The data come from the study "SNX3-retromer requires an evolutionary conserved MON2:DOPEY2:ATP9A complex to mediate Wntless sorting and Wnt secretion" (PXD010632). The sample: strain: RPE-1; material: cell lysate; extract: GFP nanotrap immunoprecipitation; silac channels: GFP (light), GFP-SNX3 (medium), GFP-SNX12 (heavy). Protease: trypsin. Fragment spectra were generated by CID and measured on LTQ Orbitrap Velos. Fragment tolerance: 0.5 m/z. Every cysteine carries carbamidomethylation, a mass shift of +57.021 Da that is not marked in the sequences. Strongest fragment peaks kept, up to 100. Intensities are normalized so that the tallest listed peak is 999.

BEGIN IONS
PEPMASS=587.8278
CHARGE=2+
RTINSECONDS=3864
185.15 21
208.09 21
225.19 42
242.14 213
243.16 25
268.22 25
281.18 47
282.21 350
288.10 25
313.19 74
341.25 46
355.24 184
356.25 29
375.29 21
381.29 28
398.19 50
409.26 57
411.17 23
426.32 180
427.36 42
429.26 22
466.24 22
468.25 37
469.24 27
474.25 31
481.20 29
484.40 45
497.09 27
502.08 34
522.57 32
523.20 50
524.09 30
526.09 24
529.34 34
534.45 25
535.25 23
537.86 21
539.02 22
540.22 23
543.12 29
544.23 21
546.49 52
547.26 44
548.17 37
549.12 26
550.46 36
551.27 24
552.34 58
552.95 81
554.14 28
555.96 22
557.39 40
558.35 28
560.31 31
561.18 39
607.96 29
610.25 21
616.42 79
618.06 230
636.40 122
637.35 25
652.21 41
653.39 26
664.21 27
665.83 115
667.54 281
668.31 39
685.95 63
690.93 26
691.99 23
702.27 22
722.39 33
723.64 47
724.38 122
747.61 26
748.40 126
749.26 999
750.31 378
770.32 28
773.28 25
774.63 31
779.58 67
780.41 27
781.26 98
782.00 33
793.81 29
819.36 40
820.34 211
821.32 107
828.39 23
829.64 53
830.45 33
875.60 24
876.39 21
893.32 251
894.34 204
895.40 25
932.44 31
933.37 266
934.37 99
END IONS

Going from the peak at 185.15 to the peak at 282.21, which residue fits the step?
Here the gap is 97.06, a match for proline (P) with its residue mass of 97.05.

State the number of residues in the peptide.
The peptide has 11 residues.

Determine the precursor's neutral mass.
It comes to 1173.641 Da, via (m/z − 1.00728) × 2.

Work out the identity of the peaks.
y1+ +R[Label:13C(6)15N(4)] at 185.15, y2+ +P at 282.21, y4+ +AD at 468.25, y6+ +SP at 652.21, y7+ +P at 749.26, y8+ +A at 820.34, y9+ +L at 933.37, b2+ +LQ at 242.14, b3+ +L at 355.24, b4+ +A at 426.32, b5+ +P at 523.20, b6+ +S at 610.25, b9+ +PAD at 893.32, b4-NH3+ at 409.26, a4+ at 398.19, b3+ isotope at 356.25, b4+ isotope at 427.36, y7+ isotope at 750.31, y8+ isotope at 821.32, y9+ isotope at 934.37

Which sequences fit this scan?
LQLAPSPADPR[Label:13C(6)15N(4)]
Confidence: very high

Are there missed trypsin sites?
Missed cleavages: none.

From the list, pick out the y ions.
y1, y2, y4, y6, y7, y8 and y9.